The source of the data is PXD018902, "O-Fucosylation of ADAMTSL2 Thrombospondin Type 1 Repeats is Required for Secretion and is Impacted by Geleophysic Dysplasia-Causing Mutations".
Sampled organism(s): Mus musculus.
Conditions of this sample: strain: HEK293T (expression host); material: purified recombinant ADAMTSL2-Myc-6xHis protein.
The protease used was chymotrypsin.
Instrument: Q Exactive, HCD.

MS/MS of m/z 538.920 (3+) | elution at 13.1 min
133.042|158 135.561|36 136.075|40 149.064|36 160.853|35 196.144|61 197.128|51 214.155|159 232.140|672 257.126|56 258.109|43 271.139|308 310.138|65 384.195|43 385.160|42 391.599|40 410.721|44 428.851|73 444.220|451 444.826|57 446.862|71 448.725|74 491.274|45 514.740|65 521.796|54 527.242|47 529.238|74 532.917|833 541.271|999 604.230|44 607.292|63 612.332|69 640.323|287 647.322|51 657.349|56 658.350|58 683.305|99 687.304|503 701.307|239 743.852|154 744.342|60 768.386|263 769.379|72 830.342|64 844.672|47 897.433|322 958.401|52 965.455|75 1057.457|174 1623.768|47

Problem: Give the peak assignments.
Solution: C(cam) immonium = 133.042 | a2 = 214.155 | y2 = 232.140 | int(QE) = 258.109 | y5(2+) = 271.139 | int(PPD) = 310.138 | b6-H2O(2+) = 384.195 | y4 = 444.220 | b7-H2O(2+) = 448.725 | y9(2+) = 529.238 | precursor-H2O(3+) = 532.917 | y5 = 541.271 | y10(2+) = 607.292 | b5-NH3 = 640.323 | b5 = 657.349 | y11(2+) = 687.304 | y6 = 701.307 | y12(2+) = 743.852 | b6-NH3 = 768.386 | y7 = 830.342 | b7-NH3 = 897.433 | y8 = 958.401 | y9 = 1057.457

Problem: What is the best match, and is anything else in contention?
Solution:
* QLC[Carbamidomethyl]RVQEC[Carbamidomethyl]PPDGR | almost certain, 99%

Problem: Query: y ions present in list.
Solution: y2, y4, y5, y6, y7, y8, y9, y10, y11 and y12.

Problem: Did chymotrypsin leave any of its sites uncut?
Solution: 1 (after L2).

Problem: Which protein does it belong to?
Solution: ADAMTS-like protein 2 (Adamtsl2, Q7TSK7), residues 98 to 110.

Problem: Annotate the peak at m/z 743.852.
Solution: The ion observed at m/z 743.852 is y12(2+). It represents the last 12 residues (LCRVQECPPDGR), charge 2+.